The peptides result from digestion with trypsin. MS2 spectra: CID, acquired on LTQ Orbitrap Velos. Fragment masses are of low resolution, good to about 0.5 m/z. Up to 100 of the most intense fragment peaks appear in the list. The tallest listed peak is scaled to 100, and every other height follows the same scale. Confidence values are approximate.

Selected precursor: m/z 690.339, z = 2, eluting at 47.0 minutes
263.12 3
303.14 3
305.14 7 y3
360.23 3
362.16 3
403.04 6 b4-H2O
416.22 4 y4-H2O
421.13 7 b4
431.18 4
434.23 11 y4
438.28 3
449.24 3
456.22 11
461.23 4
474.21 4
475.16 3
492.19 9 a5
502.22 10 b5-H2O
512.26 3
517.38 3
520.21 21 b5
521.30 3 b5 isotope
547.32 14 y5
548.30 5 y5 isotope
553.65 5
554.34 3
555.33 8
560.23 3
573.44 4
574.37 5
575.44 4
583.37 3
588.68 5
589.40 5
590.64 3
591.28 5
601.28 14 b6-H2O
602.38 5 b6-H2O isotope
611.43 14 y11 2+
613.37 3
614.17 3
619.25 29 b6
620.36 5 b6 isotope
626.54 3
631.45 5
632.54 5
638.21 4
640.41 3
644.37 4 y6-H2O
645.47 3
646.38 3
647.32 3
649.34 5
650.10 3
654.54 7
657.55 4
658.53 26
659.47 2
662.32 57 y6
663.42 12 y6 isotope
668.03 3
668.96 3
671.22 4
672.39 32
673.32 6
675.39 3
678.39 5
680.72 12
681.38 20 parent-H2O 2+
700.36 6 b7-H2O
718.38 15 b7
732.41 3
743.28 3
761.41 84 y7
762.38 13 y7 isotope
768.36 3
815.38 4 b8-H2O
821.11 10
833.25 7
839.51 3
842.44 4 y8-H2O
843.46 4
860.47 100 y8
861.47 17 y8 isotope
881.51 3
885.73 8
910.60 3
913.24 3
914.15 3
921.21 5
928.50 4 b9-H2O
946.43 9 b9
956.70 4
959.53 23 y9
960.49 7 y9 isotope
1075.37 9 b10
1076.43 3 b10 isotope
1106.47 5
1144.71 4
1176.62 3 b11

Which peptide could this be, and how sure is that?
{"ASDM[+15.9949]VVVDLETGK": "99%"}

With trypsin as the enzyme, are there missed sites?
No.

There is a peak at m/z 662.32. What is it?
m/z 662.32 is due to y6, that is, the last 6 residues (DLETGK), charge 1+.